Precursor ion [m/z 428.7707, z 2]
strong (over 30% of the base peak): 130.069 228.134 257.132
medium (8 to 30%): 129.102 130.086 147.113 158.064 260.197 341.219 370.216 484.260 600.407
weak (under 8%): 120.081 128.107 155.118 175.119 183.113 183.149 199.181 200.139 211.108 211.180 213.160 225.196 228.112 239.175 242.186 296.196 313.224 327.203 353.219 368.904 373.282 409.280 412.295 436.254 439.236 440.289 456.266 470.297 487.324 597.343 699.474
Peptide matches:
* (+26.02)-MVLNLLK: 90%
Modified residues: an acetaldehyde adduct on the N-terminus; Precursor mass error: +1.9 ppm; Intensity explained: 88%; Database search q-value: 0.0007; Protein's organism: Treponema denticola
Annotation: 147.113 = y1, 260.197 = y2, 373.282 = y3, 487.324 = y4, 600.407 = y5, 699.474 = y6, 158.064 = b1, 257.132 = b2, 370.216 = b3, 484.260 = b4, 597.343 = b5, 129.102 = y1-H2O, 130.086 = y1-NH3, 242.186 = y2-H2O, 470.297 = y4-NH3, 130.069 = a1, 456.266 = a4, 200.139 = internal LN-CO, 213.160 = internal VL, 228.134 = internal LN, 327.203 = internal VLN, 341.219 = internal LNL, 440.289 = internal VLNL

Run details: The sample derives from Treponema denticola ATCC 35405. The digestion used trypsin. Instrument: Q Exactive; fragmentation: HCD.